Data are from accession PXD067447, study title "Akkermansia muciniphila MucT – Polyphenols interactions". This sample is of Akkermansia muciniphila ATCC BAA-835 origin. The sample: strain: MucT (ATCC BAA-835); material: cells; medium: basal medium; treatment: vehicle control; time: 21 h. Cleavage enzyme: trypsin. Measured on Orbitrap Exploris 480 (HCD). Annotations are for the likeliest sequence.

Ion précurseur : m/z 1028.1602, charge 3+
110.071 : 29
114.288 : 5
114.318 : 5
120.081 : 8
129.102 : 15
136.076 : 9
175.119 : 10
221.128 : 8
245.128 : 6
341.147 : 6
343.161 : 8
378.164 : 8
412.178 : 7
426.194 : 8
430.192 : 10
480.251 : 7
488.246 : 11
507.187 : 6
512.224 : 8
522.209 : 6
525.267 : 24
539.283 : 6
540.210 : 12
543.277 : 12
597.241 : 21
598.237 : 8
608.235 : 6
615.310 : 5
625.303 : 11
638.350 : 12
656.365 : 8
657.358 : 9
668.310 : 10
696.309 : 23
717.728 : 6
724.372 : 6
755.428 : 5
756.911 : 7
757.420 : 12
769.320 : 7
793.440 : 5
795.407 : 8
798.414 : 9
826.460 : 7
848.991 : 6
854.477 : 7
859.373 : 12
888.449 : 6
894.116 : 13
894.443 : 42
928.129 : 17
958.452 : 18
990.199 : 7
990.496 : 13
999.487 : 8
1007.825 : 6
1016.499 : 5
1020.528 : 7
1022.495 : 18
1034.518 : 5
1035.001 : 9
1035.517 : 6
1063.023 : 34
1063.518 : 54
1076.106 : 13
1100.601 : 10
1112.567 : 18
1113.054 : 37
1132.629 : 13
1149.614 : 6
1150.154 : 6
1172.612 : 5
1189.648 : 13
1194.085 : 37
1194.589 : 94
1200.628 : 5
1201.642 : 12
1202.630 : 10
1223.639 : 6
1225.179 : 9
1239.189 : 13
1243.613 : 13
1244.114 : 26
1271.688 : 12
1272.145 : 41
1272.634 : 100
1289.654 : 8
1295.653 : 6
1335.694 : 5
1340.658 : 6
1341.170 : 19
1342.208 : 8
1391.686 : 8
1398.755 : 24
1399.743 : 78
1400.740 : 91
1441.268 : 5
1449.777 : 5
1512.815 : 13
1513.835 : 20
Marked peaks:
y1 +R: 175.119
y20^2: 1034.518
y21^2 +G: 1063.023
y22^2 +V: 1112.567
y23^2 +Y: 1194.085
y24^2 +V: 1243.613
y25^2 +G: 1272.145
y26^2 +H: 1340.658
b4: 540.210
b5 +G: 597.241
b6 +V: 696.309
b7 +Y: 859.373
b7^2: 430.192
b8 +V: 958.452
y10-NH3: 1100.601
b4-H2O: 522.209
a4: 512.224
prec-NH3^3: 1022.495
Imm-H: 110.071
Imm-F: 120.081
Imm-Y: 136.076
y21^2 isotope: 1063.518
y23^2 isotope: 1194.589
y24^2 isotope: 1244.114
Best candidate: DWTHGVYVGATMGSEMTAAAFGNIGQVRR
Confidence in the match: 90%
Elemental formula: C133H204N40O41S2; Precursor error: +1.3 ppm; Cleavages seen: 8 of 28; From protein: Phosphoenolpyruvate carboxykinase [GTP] (pckG, B2URF0); Location: 437-465; Taxon: Akkermansia muciniphila; Observed mass: 3081.459 Da